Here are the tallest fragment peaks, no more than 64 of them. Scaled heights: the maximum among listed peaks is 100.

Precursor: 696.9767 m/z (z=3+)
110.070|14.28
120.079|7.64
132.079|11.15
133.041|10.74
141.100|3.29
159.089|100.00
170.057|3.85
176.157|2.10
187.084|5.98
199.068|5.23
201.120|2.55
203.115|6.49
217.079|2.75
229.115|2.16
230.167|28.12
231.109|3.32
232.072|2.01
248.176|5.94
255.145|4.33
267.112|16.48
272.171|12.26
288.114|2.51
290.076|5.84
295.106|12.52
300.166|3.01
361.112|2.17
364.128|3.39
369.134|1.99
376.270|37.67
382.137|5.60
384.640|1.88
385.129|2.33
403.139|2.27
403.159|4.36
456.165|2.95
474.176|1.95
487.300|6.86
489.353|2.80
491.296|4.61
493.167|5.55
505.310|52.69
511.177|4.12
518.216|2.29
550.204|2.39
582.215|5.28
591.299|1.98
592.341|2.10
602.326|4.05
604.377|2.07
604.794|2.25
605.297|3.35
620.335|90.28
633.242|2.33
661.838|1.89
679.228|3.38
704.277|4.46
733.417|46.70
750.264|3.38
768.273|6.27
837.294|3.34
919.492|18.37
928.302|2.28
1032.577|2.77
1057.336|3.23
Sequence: M(ox)FSEADAC(cam)ELWIDEK(tmt) - 99%
Modifications: oxidation on M1, carbamidomethylation on C8 and a TMT 6/10/11-plex tag on K15
Calculated monoisotopic mass: 2087.9383 Da
Protein match: Spectrin beta chain, non-erythrocytic 1 (Sptbn1, Q62261)
Protein positions: 854-868
Neutral mass: 2087.908 Da
Residues the ladder does not order: M1-F2, D6-A7
Interpreted peaks:
* 120.079 = F immonium
* 133.041 = C(cam) immonium
* 159.089 = W immonium
* 199.068 = SE-H2O internal
* 201.120 = ID-CO internal
* 217.079 = SE internal
* 229.115 = ID internal
* 230.167 = cleaved tag
* 231.109 = b2-CH4SO
* 232.072 = AC(cam) internal
* 267.112 = a2
* 272.171 = LW-CO internal
* 288.114 = SEA internal
* 290.076 = C(cam)E internal
* 295.106 = b2
* 300.166 = LW internal
* 361.112 = AC(cam)E internal
* 364.128 = b3-H2O
* 376.270 = y1
* 382.137 = b3
* 403.139 = SEAD internal
* 403.159 = C(cam)EL internal
* 487.300 = y2-H2O
* 493.167 = b4-H2O
* 505.310 = y2
* 511.177 = b4
* 518.216 = b5-CH4SO
* 582.215 = b5
* 602.326 = y3-H2O
* 620.335 = y3
* 633.242 = b6-CH4SO
* 679.228 = b6-H2O
* 704.277 = b7-CH4SO
* 733.417 = y4
* 750.264 = b7-H2O
* 768.273 = b7
* 919.492 = y5
* 928.302 = b8
* 1032.577 = y6
* 1057.336 = b9

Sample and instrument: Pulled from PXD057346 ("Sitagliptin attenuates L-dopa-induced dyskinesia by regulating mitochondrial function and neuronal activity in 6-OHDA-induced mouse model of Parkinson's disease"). The sample derives from Mus musculus. Experimental condition: run type: fraction series; material: striatum; mixed conditions: vehicle + L-dopa and sitagliptin + L-dopa; fraction: fraction 01. Protease for the digest: trypsin. Setup: Orbitrap Exploris 240, HCD.